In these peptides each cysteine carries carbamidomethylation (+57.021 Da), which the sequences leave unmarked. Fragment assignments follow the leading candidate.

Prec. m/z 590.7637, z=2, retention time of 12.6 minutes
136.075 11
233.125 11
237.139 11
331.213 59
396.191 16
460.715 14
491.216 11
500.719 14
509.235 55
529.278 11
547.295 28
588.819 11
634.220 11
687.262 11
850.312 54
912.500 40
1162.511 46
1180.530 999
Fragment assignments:
331.213	y_2+
547.295	y_4+
396.191	y_6++
460.715	y_7++
509.235	y_8++
634.220	b_5+
850.312	b_7+
529.278	y_4-H2O+
500.719	y_8-NH3++
233.125	a_2+
1180.530	precursor+
136.075	imm(Y)
Peptide candidates:
#1 YPEEDTDRR	99%
Chemical formula: C48H73N15O20; Calculated mass: 1179.5156 Da; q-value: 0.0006; Measured neutral mass: 1179.513 Da; Residues whose order the peaks leave open: E4-D5, T6-D7

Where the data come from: Protease used: trypsin.